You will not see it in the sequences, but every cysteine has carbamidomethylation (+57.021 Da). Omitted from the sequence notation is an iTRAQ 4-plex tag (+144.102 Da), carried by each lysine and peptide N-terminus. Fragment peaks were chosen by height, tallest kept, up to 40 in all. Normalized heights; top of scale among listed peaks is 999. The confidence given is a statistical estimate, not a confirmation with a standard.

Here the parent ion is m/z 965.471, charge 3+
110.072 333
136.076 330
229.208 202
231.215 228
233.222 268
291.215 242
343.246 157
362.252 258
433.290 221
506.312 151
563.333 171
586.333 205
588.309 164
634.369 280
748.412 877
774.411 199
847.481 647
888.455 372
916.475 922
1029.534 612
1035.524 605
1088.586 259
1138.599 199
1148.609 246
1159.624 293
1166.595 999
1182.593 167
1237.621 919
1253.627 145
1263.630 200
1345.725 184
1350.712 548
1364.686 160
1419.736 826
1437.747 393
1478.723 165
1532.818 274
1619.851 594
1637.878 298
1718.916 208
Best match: VVYGANVYDGAYNTDIFNSVNGIER
Probability: 99%
Formula: C126[13C]3H192N33[15N]O42; Calculated mass: 2893.4004 Da; Measured neutral mass: 2893.391 Da
Interpreted peaks: {"136.076": "imm(Y)", "343.246": "b2", "506.312": "b3", "563.333": "b4", "588.309": "y5", "634.369": "b5", "748.412": "b6", "774.411": "y7", "847.481": "b7", "888.455": "y8", "1035.524": "y9", "1148.609": "y10", "1182.593": "b10", "1253.627": "b11", "1263.630": "y11", "1364.686": "y12", "1478.723": "y13"}
Probable second peptide in the scan: AQLESNELHALSISVAATPAEWAAK, charge 3, m/z 965.85; its peaks: y1 291.215, y2 362.252, y3 433.290, b4 586.333, b8 1029.534, y9 1088.586, y10 1159.624, b9 1166.595, y12 1345.725, b11 1350.712, b12 1437.747

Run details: Sample organism: Neisseria gonorrhoeae. Sample conditions: material: cells; medium: GC agar; time: 20 h growth; extract: whole-cell lysate, tryptic peptides; itraq channels: reference strain ATCC 49226 (114) and three cephalosporin-resistant clinical isolates (115, 116, 117). Digested with trypsin. Measurements were performed with Q Exactive as the instrument.